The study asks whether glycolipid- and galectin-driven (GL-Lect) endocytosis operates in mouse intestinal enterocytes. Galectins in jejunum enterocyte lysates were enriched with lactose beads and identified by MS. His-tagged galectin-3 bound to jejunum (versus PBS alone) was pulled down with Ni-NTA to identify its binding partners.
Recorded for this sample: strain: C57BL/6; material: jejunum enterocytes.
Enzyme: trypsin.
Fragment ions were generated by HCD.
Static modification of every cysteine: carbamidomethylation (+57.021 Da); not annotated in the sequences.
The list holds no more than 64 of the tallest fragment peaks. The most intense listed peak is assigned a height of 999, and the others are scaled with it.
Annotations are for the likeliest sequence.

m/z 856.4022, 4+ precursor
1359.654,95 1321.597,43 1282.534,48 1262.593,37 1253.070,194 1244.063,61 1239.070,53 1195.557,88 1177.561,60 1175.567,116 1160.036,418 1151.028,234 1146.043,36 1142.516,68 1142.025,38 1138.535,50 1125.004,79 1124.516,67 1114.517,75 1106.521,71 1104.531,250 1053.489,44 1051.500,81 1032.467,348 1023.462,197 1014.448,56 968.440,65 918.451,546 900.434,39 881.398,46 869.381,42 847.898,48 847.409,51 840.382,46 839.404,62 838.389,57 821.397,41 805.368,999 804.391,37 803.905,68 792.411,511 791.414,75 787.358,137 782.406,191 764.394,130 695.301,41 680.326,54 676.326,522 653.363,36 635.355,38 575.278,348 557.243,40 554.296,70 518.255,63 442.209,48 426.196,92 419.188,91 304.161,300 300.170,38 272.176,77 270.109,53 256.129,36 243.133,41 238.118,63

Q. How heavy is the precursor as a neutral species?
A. 3421.580 Da, i.e. (m/z − 1.00728) × 4.

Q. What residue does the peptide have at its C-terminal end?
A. R = arginine.

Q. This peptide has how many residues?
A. Number of residues: 34.

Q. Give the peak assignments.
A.
304.161	y2+ +ER
419.188	y3+ +D
518.255	y4+ +V
575.278	y5+ +G
676.326	y6+ +T
805.368	y7+ +E
918.451	y8+ +I
1104.531	y9+ +W
1175.567	y10+ +A
1262.593	y11+ +S
1359.654	y12+ +P
680.326	y12++
1114.517	y21++
1244.063	y24++ +DSG
653.363	b7+
782.406	b8+ +E
1051.500	b11+ +PGD
1138.535	b12+ +S
1195.557	b13+ +G
881.398	b19++
968.440	b21++ +SS
1032.467	b22++ +Q
1124.516	b24++ +PS
1160.036	b25++ +A
1253.070	b26++ +W
787.358	y7-H2O+
900.434	y8-H2O+
635.355	b7-H2O+
764.394	b8-H2O+
1177.561	b13-H2O+
1023.462	b22-H2O++
1151.028	b25-H2O++
238.118	internal PAS-H2O
243.133	internal IE
256.129	internal PAS
270.109	internal PGD
272.176	internal WI-CO
300.170	internal WI
426.196	internal PGAAE
442.209	internal PSAW

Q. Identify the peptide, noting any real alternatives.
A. EVKPGAAEPGDSGPASSSHSSQPSAWIETGVDER - 0.99

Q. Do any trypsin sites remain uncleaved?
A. No missed cleavages.

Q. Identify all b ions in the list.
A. b7, b8, b11, b12, b13, b19, b21, b22, b24, b25 and b26.

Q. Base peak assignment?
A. At m/z 805.368 the ion is y7+, which denotes the last 7 residues (ETGVDER), charge 1+.